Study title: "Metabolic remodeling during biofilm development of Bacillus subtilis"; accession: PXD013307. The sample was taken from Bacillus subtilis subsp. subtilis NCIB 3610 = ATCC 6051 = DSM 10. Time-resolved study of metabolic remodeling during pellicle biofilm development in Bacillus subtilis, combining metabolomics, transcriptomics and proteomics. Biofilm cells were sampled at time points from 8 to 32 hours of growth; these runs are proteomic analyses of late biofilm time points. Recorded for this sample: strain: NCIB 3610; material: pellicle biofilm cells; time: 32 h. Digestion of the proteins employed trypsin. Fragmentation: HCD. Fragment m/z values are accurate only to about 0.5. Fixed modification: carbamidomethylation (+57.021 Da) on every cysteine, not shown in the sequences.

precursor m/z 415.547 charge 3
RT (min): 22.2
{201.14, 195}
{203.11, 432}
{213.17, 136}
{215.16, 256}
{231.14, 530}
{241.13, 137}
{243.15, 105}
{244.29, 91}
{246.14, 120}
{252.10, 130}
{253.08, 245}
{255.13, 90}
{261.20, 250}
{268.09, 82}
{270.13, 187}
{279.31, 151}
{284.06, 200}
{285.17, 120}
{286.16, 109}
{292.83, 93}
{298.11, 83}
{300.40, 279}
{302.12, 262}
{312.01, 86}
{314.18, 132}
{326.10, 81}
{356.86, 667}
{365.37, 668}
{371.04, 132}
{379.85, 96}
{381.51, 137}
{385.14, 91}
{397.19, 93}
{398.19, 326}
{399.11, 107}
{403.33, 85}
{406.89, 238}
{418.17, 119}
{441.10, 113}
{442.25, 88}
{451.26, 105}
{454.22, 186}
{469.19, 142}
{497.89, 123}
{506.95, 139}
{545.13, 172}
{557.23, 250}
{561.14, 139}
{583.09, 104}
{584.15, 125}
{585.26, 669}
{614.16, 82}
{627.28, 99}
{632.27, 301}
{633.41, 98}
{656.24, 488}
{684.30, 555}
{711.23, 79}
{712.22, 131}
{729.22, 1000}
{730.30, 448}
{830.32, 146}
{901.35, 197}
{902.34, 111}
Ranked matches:
  LTEATPSFHNK - 0.99
Molecular formula: C55H85N15O18
Calculated mass: 1243.6197 Da
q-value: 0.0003
From protein: Shikimate dehydrogenase (NADP(+)) (aroE, P54374)
Location: 160-170
Order not shown by the fragments: L1-T2, N10-K11
Peak assignments:
mz,ion
261.20,y2
398.19,y3
545.13,y4
632.27,y5
729.22,y6
365.37,y6^2
830.32,y7
901.35,y8
451.26,y8^2
215.16,b2
243.15,y2-H2O
711.23,y6-H2O
326.10,b3-H2O
397.19,b4-H2O
399.11,y3 M+1
633.41,y5 M+1
730.30,y6 M+1
902.34,y8 M+1